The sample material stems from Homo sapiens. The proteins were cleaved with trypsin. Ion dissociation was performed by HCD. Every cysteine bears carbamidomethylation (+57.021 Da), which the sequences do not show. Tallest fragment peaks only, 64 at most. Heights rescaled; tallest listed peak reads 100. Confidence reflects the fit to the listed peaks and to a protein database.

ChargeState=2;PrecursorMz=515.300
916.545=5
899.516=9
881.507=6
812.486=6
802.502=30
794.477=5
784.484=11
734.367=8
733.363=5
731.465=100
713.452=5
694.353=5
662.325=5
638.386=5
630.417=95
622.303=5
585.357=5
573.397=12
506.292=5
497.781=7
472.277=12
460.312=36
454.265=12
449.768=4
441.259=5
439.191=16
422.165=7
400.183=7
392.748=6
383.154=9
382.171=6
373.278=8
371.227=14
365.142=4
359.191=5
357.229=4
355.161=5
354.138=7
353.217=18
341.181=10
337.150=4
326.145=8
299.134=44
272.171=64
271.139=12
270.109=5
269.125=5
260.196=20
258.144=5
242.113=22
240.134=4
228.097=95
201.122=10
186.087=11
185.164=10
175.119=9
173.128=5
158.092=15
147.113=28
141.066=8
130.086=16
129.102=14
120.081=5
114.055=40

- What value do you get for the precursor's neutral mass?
  1028.585 Da, i.e. (m/z − 1.00728) × 2.

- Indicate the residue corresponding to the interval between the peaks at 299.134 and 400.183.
  Delta = 101.049; match: threonine (T) (residue mass 101.048).

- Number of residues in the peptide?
  It contains 10 residues.

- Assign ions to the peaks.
  147.113 is y1, 260.196 is y2, 373.278 is y3, 460.312 is y4, 573.397 is y5, 630.417 is y6, 731.465 is y7, 802.502 is y8, 916.545 is y9, 114.055 is b1, 228.097 is b2, 299.134 is b3, 400.183 is b4, 129.102 is y1-H2O, 130.086 is y1-NH3, 713.452 is y7-H2O, 357.229 is y7-H2O^2, 392.748 is y8-H2O^2, 899.516 is y9-NH3, 449.768 is y9-H2O^2, 382.171 is b4-H2O, 383.154 is b4-NH3, 439.191 is b5-H2O, 271.139 is a3, 506.292 is p-H2O^2, 158.092 is NA-CO internal, 173.128 is IS-CO internal, 186.087 is NA internal, 201.122 is IS internal, 240.134 is GIS-H2O internal, 258.144 is GIS internal, 359.191 is TGIS internal, 371.227 is GISL internal

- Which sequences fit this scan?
  1. (ac)-ANATGISLIK (almost certain, 99%)

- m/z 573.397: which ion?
  The peak at m/z 573.397 is y5: the last 5 residues (ISLIK), charge 1+.

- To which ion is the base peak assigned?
  m/z 731.465 is due to y7, that is, the last 7 residues (TGISLIK), charge 1+.